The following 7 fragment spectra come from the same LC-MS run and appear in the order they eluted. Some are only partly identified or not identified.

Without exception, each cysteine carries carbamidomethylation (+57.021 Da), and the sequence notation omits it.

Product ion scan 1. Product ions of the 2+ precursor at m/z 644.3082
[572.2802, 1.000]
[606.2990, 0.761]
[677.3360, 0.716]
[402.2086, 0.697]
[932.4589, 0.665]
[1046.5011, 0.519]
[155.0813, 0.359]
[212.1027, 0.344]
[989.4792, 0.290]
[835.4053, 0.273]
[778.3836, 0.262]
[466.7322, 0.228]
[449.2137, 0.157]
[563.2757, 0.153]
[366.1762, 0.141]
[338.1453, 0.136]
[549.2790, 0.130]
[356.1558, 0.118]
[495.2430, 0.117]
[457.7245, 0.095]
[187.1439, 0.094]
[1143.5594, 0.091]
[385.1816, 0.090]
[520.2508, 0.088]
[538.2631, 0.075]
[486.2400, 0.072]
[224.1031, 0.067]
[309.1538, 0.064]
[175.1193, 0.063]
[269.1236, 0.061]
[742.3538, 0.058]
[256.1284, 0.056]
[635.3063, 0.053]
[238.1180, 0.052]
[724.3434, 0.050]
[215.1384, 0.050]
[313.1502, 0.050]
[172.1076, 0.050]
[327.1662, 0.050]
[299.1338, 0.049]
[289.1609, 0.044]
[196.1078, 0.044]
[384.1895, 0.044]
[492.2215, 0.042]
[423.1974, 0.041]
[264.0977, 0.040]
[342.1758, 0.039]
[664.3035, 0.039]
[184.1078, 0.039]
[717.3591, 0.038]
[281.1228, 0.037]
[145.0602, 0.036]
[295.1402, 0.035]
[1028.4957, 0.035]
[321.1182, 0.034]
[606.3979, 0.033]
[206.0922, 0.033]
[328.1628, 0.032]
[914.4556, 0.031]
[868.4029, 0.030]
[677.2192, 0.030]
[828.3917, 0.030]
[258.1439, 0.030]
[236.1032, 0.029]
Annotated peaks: b2 (145.0602) | PG internal (155.0813) | y1 (175.1193) | PGG internal (212.1027) | b3-H2O (224.1031) | PGT-H2O internal (238.1180) | PGT internal (256.1284) | GGPG internal (269.1236) | b4-H2O (281.1228) | y3 (289.1609) | b4 (299.1338) | PGGP internal (309.1538) | GPGT internal (313.1502) | PGTA internal (327.1662) | a5 (328.1628) | b5-H2O (338.1453) | b5 (356.1558) | PGGPG internal (366.1762) | PGTAG internal (384.1895) | y4-NH3 (385.1816) | y4 (402.2086) | y10-H2O++ (457.7245) | y10++ (466.7322) | y11-H2O++ (486.2400) | b7-H2O (492.2215) | y11++ (495.2430) | y5 (549.2790) | y13-H2O++ (563.2757) | y13++ (572.2802) | y6 (606.2990) | p-H2O++ (635.3063) | b9-H2O (664.3035) | y7 (677.3360) | y8 (778.3836) | y9 (835.4053) | y10-H2O (914.4556) | y10 (932.4589) | y11 (989.4792) | y12-H2O (1028.4957) | y12 (1046.5011) | y13 (1143.5594)
Proposed peptide: GSPGGPGTAGFP(+15.99)GGR 90%

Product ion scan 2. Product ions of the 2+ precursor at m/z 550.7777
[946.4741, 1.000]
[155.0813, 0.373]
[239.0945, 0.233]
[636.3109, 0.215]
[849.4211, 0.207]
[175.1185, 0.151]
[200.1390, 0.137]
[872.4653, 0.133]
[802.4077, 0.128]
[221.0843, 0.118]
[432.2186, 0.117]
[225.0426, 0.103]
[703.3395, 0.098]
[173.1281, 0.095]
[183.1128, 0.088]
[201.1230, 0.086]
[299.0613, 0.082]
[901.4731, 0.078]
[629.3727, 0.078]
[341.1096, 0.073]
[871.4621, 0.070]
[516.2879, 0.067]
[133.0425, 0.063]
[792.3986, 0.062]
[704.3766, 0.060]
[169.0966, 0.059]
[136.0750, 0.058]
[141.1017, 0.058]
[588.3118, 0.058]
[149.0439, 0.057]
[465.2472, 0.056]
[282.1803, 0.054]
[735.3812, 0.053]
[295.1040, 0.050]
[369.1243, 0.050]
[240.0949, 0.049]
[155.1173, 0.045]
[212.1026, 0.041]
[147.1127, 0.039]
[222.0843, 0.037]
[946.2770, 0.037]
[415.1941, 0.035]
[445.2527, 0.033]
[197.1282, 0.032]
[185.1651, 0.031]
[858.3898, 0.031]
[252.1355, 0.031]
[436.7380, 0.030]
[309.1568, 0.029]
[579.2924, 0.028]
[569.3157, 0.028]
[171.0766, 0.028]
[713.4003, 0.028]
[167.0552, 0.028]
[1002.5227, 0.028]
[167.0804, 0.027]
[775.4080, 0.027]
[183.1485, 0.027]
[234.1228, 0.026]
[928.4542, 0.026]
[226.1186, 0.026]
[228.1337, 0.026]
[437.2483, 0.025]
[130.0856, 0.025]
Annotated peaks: b2 (155.0813) | P(+15.99)G internal (171.0766) | y1 (175.1185) | PGG internal (212.1026) | b3-H2O (234.1228) | b3 (252.1355) | b4 (309.1568) | y4-NH3 (415.1941) | y4 (432.2186) | a6 (437.2483) | b6 (465.2472) | y5 (579.2924) | y6 (636.3109) | y7 (735.3812) | y8 (792.3986) | y9 (849.4211) | y10-H2O (928.4542) | y10 (946.4741)
Proposed peptide: GPPGGVGFP(+15.99)GSR 70%

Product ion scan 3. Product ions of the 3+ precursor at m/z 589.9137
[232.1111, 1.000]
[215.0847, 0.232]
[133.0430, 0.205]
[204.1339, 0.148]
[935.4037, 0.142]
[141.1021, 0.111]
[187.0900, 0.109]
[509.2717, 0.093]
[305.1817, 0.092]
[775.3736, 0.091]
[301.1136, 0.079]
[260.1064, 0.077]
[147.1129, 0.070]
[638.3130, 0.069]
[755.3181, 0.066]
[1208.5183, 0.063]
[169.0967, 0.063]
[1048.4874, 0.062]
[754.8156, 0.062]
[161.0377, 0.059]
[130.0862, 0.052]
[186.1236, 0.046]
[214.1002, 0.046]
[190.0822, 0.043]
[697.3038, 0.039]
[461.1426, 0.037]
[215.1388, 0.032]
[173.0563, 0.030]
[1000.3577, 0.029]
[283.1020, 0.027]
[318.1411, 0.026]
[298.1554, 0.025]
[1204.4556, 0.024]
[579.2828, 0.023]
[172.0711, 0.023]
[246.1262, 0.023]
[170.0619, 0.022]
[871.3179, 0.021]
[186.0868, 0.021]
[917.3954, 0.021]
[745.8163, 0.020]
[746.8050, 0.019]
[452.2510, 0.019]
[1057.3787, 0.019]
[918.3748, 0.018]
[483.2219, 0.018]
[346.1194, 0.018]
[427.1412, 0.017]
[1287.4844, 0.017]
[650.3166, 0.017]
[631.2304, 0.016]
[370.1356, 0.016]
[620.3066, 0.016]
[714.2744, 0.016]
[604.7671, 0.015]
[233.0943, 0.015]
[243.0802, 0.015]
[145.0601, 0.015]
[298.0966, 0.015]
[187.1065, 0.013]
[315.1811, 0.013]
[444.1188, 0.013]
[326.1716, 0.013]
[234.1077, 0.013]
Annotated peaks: y1-NH3 (130.0862) | a1 (133.0430) | N(+0.98)G-CO internal (145.0601) | y1 (147.1129) | N(+0.98)G internal (173.0563) | GQ internal (186.0868) | y2-H2O (186.1236) | y2-NH3 (187.1065) | y2 (204.1339) | a2 (232.1111) | b2 (260.1064) | CH internal (298.0966) | N(+0.98)GQ internal (301.1136) | y3 (305.1817) | GQC internal (346.1194) | CHE internal (427.1412) | y4 (452.2510) | N(+0.98)GQC internal (461.1426) | y5 (509.2717) | y10++ (604.7671) | y6-H2O (620.3066) | y6 (638.3130) | y12++ (697.3038) | y13-H2O++ (745.8163) | y13++ (754.8156) | y13++ M+1 (755.3181) | y7 (775.3736) | y8-H2O (917.3954) | y8-NH3 (918.3748) | y8 (935.4037) | y9 (1048.4874) | y10 (1208.5183)
Proposed peptide: CVN(+0.98)GQCICHEGFTGK 99%

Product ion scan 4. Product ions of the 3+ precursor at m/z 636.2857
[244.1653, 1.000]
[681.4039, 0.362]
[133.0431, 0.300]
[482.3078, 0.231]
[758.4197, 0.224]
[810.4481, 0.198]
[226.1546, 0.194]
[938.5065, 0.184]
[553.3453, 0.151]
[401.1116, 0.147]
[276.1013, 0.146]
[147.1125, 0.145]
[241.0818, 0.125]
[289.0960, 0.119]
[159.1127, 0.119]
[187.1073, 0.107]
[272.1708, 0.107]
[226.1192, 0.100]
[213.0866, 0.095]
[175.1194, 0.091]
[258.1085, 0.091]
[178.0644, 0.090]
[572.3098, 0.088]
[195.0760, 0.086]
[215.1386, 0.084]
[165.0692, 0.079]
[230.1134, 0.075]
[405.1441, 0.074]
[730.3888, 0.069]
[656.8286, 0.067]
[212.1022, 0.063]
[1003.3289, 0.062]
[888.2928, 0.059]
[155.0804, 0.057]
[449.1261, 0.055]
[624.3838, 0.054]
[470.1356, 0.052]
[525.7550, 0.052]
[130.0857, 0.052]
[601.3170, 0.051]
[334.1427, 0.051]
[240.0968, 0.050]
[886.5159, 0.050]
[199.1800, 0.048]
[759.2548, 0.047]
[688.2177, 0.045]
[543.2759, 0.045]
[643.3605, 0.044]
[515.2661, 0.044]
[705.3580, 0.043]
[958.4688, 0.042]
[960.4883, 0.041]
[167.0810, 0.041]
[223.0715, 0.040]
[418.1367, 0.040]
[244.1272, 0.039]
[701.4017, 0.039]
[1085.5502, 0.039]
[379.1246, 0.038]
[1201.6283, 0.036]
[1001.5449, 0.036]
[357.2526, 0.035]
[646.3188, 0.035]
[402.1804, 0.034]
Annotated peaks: y1-NH3 (130.0857) | immonium C(cam) (133.0431) | y1 (147.1125) | y2-H2O (226.1546) | a2 (230.1134) | b2-H2O (240.0968) | b2-NH3 (241.0818) | y2 (244.1653) | b2 (258.1085) | GAC internal (289.0960) | y3 (357.2526) | b3-NH3 (401.1116) | GACL internal (402.1804) | b3 (418.1367) | CCQ internal (449.1261) | y11++ (601.3170) | y12-NH3++ (656.8286) | b5-H2O (688.2177) | y6 (701.4017) | y7 (758.4197) | b6-H2O (759.2548) | y8 (886.5159) | b7-H2O (888.2928) | y9 (1001.5449) | b8-H2O (1003.3289) | y11 (1201.6283)
Proposed peptide: QECCQAEDKGACLLPK 99%

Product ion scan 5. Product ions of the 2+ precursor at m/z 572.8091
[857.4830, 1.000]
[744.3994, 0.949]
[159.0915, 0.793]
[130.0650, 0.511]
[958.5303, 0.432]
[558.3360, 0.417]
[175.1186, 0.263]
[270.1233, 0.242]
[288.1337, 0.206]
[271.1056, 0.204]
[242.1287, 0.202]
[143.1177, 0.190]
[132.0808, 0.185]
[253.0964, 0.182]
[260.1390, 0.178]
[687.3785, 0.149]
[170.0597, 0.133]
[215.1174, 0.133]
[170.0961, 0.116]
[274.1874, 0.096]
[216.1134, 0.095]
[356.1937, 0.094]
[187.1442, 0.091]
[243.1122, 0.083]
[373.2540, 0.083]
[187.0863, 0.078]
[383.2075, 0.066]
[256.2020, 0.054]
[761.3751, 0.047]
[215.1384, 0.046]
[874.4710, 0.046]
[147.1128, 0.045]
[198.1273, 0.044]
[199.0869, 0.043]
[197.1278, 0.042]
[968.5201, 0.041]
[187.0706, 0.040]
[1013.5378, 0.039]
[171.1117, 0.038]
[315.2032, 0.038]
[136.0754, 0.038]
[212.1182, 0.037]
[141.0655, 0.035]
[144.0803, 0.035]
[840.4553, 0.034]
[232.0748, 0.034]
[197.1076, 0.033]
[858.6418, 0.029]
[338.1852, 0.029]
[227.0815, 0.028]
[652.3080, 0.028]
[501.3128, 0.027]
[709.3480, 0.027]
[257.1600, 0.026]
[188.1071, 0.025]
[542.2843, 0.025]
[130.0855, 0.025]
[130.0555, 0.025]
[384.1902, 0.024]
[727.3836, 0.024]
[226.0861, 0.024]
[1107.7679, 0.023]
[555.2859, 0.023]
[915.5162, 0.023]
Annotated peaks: LG-CO internal (143.1177) | immonium W (159.0915) | LG internal (171.1117) | y1 (175.1186) | GE internal (187.0706) | TL-CO internal (187.1442) | TL-H2O internal (197.1278) | TL internal (215.1384) | y2-NH3 (257.1600) | a2 (260.1390) | b2-H2O (270.1233) | y2 (274.1874) | b2 (288.1337) | y3 (373.2540) | b3-H2O (383.2075) | y4 (501.3128) | y5 (558.3360) | y6 (687.3785) | y7 (744.3994) | y8-NH3 (840.4553) | y8 (857.4830) | y9 (958.5303)
Proposed peptide: WTLGEGQVVR 99%

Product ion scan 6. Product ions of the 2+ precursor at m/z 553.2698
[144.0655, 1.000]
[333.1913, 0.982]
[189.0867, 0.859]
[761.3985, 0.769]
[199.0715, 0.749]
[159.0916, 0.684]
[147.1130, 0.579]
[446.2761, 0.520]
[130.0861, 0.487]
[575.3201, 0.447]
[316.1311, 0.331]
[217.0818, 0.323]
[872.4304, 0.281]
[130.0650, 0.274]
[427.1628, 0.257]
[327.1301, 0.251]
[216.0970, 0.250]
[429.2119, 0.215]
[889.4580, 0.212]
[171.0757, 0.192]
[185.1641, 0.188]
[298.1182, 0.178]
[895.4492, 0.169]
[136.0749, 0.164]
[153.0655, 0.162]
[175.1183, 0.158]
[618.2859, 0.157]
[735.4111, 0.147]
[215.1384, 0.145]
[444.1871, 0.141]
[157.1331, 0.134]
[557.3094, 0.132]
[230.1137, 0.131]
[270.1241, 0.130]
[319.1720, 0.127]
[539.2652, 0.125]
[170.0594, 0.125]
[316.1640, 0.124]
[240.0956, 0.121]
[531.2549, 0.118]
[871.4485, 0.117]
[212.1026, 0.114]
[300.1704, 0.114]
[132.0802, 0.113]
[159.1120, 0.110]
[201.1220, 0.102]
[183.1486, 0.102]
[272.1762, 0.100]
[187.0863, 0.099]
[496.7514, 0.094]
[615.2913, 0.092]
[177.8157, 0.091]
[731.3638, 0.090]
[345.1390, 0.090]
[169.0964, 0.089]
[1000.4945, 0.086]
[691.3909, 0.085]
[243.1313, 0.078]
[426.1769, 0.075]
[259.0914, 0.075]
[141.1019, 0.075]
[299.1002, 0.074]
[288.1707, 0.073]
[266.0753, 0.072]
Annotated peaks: y1-NH3 (130.0861) | y1 (147.1130) | immonium W (159.0916) | a2 (189.0867) | b2-H2O (199.0715) | TQ-H2O internal (212.1026) | b2 (217.0818) | TQ internal (230.1137) | LW-CO internal (272.1762) | WE-H2O internal (298.1182) | LW internal (300.1704) | WE internal (316.1311) | y2-NH3 (316.1640) | b3-H2O (327.1301) | y2 (333.1913) | b3 (345.1390) | QWE-H2O internal (426.1769) | WEL internal (429.2119) | QWE internal (444.1871) | y3 (446.2761) | y4-H2O (557.3094) | y4 (575.3201) | WELW internal (615.2913) | y5 (761.3985) | y6-H2O (871.4485) | y6-NH3 (872.4304) | y6 (889.4580)
Proposed peptide: DTQWELWK 99%

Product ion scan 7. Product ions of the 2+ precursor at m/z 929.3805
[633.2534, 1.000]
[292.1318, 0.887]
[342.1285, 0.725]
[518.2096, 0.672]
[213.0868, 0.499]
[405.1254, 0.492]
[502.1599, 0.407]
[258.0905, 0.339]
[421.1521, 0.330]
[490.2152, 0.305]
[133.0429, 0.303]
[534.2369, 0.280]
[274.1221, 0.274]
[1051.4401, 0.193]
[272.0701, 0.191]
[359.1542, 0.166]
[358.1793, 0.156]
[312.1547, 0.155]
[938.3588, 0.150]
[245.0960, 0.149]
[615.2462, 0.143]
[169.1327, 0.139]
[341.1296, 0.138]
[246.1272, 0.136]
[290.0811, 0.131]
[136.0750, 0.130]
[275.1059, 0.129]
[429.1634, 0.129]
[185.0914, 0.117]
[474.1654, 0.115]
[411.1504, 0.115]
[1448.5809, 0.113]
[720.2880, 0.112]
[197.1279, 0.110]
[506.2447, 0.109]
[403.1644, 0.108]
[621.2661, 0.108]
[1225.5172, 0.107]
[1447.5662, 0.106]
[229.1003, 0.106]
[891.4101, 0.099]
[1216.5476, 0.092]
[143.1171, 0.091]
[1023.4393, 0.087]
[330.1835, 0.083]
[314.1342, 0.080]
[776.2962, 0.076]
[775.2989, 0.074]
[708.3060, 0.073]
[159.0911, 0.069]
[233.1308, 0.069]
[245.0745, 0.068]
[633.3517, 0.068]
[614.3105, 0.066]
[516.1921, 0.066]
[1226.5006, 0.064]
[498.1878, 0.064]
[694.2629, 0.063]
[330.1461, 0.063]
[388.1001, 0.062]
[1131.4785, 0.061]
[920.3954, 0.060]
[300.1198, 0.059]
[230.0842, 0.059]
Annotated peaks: a1 (133.0429) | immonium Y (136.0750) | SP internal (185.0914) | PD internal (213.0868) | DE internal (245.0745) | PM(+15.99) internal (245.0960) | b2 (258.0905) | EC-H2O internal (272.0701) | y2-H2O (274.1221) | EC internal (290.0811) | y2 (292.1318) | SPD internal (300.1198) | b3-CH4SO (341.1296) | PDE internal (342.1285) | PM(+15.99)I internal (358.1793) | y3-H2O (403.1644) | b3 (405.1254) | PCY internal (421.1521) | SPDE internal (429.1634) | a4 (490.2152) | PDEC internal (502.1599) | b4 (518.2096) | IPCY internal (534.2369) | y5-H2O (615.2462) | PCYIS internal (621.2661) | y5 (633.2534) | PCYISS internal (708.3060) | y6 (720.2880) | b6 (775.2989) | y8 (920.3954) | b7 (938.3588) | a8 (1023.4393) | b8 (1051.4401) | b10 (1225.5172)
Proposed peptide: CPM(+15.99)IPCYISSPDECL 95%

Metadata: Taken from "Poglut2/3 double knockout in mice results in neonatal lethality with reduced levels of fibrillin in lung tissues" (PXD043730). Species sampled: Mus musculus. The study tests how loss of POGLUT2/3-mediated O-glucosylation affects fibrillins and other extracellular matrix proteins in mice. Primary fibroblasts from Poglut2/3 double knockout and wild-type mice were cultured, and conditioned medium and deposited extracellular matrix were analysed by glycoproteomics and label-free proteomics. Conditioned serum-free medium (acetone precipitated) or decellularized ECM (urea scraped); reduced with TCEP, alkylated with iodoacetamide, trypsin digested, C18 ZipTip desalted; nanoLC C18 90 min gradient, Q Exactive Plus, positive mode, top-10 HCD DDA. Digestion of the proteins employed trypsin. Fragmented by HCD.